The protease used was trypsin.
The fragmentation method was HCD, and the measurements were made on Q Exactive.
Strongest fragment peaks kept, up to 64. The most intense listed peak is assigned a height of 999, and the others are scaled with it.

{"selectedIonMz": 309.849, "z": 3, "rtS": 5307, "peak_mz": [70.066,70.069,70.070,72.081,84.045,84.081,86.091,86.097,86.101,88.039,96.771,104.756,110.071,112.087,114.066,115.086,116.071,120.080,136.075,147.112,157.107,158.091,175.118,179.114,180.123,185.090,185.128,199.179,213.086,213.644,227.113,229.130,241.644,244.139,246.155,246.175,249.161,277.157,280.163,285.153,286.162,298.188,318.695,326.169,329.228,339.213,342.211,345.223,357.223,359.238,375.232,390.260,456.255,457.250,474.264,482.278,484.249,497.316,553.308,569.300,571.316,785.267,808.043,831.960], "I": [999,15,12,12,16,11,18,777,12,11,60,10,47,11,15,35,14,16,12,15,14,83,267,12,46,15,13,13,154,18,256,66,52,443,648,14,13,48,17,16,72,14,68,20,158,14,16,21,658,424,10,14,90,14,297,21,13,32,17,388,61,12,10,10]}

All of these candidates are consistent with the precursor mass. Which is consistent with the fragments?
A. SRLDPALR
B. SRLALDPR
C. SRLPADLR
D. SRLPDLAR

D = SRLPDLAR.

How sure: very high
Peak identities:
70.07 → P immonium
86.10 → L/I immonium
357.22 → b3
246.16 → y2
244.14 → b2
359.24 → y3
569.30 → b5
474.26 → y4
175.12 → y1
227.11 → b2-NH3
329.23 → a3
213.09 → int. PD
456.26 → y4-H2O
158.09 → y1-NH3
286.16 → y5 2+
229.13 → y2-NH3
571.32 → y5
277.16 → y5-H2O 2+
180.12 → y3 2+
326.17 → int. LPD
553.31 → y5-H2O
285.15 → b5 2+
342.21 → y3-NH3
185.09 → int. PD-CO
339.21 → b3-H2O
157.11 → y1-H2O
185.13 → int. LA
179.11 → b3 2+
112.09 → R-NH3 immonium
88.04 → D immonium